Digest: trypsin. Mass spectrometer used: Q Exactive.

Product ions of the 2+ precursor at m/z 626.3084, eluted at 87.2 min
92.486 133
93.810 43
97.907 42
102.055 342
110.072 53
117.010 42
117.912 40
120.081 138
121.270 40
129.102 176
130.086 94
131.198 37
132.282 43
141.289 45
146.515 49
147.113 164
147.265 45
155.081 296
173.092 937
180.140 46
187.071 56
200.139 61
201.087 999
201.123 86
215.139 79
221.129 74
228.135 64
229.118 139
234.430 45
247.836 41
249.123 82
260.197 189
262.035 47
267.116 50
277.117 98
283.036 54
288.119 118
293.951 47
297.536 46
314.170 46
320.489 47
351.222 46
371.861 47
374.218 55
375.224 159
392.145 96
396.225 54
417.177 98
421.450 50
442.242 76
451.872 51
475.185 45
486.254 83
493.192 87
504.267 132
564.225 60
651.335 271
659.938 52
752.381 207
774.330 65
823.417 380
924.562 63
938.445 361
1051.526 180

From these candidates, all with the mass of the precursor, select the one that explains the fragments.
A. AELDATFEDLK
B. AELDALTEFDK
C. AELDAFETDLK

Final answer: A, AELDATFEDLK. A count of matched b and y ions gives 11 for A, 7 for B and 9 for C.

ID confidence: 0.99
Ions assigned:
147.11 y(1)
260.20 y(2)
375.22 y(3)
504.27 y(4)
651.34 y(5)
752.38 y(6)
823.42 y(7)
938.45 y(8)
1051.53 y(9)
201.09 b(2)
314.17 b(3)
129.10 y(1)-H2O
130.09 y(1)-NH3
486.25 y(4)-H2O
173.09 a(2)
187.07 DA internal
201.12 LD-CO internal
221.13 TF-CO internal
229.12 LD internal
249.12 TF internal
277.12 FE internal
288.12 DAT internal
392.15 FED internal
493.19 TFED internal
102.06 imm(E)
120.08 imm(F)